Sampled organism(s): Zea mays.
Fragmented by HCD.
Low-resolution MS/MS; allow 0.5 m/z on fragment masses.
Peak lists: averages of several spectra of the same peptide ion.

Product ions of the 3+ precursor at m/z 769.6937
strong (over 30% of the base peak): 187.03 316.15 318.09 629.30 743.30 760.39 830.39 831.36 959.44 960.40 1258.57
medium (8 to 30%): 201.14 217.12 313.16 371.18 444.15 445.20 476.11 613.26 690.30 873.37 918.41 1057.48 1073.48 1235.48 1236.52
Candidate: M(+15.99)GITPIMMSAGELESGNAGEPAK, fairly high
Modified residues: oxidation on M1; Calculated monoisotopic mass: 2306.0593 Da; From protein: Ribulose bisphosphate carboxylase/oxygenase activase, chloroplastic (RCA1, Q9ZT00); Protein's organism: Zea mays
Assignments:
- 187.03: b(2)-H2O
- 201.14: y(2)-NH3
- 318.09: b(3)
- 444.15: y(4)
- 629.30: b(6)
- 743.30: y(8)
- 760.39: b(7)
- 830.39: y(9)
- 831.36: y(9) isotope
- 873.37: b(8)-H2O
- 959.44: y(10)
- 960.40: y(10) isotope
- 1235.48: b(12)
- 1236.52: b(12) isotope
- 1258.57: y(13)